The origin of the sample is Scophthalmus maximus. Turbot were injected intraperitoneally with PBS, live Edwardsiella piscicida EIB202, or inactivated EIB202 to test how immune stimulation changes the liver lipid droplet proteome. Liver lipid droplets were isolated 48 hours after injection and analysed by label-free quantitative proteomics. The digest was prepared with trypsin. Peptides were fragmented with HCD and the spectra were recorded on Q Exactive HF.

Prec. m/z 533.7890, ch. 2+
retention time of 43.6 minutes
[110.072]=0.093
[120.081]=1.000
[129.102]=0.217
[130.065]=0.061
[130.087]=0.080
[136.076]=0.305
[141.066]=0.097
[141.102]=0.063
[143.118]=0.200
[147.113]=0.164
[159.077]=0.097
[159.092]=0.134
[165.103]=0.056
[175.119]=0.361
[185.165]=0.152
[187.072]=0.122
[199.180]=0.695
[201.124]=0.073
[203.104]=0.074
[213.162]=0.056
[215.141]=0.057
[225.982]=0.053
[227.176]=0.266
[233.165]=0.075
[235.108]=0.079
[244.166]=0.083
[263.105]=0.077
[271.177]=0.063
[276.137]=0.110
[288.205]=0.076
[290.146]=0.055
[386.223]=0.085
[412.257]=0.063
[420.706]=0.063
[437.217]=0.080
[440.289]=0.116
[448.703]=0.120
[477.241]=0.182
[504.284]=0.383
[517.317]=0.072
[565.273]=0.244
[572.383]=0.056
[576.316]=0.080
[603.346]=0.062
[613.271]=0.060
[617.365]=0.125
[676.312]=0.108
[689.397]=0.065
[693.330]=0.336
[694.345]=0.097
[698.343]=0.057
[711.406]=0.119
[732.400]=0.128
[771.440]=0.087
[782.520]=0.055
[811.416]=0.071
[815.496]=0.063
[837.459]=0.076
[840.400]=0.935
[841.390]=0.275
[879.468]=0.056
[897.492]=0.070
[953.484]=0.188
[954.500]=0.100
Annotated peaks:
  120.081 imm F
  840.400 y6
  199.180 a2
  175.119 y1
  693.330 y5
  227.176 b2
  565.273 y4
  953.484 y7
  477.241 y7(2+)
  276.137 int FQ
  676.312 y5-17
  437.217 y3
  235.108 int FD-28
  263.105 int FD
  420.706 y6(2+)
  290.146 y2
Top candidate: LLFQQFDR [0.99]
Modified residues: none
Explained intensity: 49%
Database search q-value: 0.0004
Likely co-fragmented peptide: ADFDIPM(ox)IK [z=2] - y1 147.113, b2 187.072, y4 504.284, y5 617.365, y6 732.400, y7 879.468